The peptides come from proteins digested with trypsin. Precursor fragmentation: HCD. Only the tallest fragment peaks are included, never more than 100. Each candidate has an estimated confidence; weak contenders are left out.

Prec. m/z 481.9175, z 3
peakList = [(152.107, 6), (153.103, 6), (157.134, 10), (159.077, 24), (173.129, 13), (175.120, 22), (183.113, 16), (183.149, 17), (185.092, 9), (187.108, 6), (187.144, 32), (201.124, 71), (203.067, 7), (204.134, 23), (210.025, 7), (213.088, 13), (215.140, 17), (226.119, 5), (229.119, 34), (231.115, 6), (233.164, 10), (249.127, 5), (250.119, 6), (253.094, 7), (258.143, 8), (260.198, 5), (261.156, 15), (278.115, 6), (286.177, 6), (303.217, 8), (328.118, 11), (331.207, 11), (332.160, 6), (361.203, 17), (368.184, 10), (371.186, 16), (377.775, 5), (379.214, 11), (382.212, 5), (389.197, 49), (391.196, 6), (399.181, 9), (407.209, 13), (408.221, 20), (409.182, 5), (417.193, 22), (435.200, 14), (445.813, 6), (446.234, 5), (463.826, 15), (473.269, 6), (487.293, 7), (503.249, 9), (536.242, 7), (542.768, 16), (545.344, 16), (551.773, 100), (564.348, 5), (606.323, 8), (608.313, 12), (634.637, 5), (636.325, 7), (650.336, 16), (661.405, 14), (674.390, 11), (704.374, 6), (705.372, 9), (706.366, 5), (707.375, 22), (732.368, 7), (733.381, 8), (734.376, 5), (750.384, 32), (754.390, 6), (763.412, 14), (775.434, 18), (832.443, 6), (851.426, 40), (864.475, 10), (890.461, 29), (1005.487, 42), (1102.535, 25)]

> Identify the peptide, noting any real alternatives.
* IDLPDDTEEIKR | confident, 99%

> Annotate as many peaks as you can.
551.773 = y9^2, 201.124 = a2, 1005.487 = y8, 229.119 = b2, 890.461 = y7, 1102.535 = y9, 175.120 = y1, 775.434 = y6, 542.768 = y9-H2O^2, 545.344 = y4, 608.313 = y10^2, 328.118 = int PDD, 674.390 = y5, 379.214 = y6-H2O^2, 368.184 = y9^3, 503.249 = y8^2, 303.217 = y2